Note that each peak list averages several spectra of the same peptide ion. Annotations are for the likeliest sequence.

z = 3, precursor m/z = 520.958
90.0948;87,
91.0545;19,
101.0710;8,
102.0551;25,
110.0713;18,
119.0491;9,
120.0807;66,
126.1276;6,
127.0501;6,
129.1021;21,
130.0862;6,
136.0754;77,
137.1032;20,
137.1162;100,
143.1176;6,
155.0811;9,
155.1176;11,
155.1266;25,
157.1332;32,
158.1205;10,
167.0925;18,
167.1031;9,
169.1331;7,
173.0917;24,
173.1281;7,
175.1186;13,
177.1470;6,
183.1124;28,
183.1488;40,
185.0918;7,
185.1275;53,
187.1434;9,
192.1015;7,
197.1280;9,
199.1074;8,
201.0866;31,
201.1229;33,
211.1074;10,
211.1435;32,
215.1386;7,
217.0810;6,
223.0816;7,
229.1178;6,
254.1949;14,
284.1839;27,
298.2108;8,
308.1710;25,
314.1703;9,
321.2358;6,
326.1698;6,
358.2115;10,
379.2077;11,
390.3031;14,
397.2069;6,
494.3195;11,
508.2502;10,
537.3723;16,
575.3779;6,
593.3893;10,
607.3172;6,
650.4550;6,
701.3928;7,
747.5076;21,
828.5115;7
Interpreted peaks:
- y1 +K(+8), 155.1266
- y2 +V, 254.1949
- y3 +K(+8), 390.3031
- y4 +F, 537.3723
- y5 +L, 650.4550
- y6 +P, 747.5076
- b2 +IA, 185.1275
- b3 +E, 314.1703
- y1-H2O, 137.1162
- y3-NH3++, 187.1434
- a2, 157.1332
- internal DPL, 326.1698
- internal PLF, 358.2115
- internal PLFK(+8), 494.3195
- internal PLFK(+8)V, 593.3893
- Imm-E, 102.0551
- Imm-F, 120.0807
Interpretation: IAEVDGNDPLFK(+8)VK(+8)
Assignment confidence: 99%
Other candidates: none found
Mods: a heavy SILAC label on K12 and a heavy SILAC label on K14; Theoretical neutral mass: 1559.8530 Da; Bond coverage: 8 of 13; From protein: Bifunctional aspartokinase/homoserine dehydrogenase 1 (thrA, P00561); Residues: 759-772; Organism: Escherichia coli; Order not shown by the fragments: I1-A2, V4-D8

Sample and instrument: Source organism: Escherichia coli. Fragmented by HCD.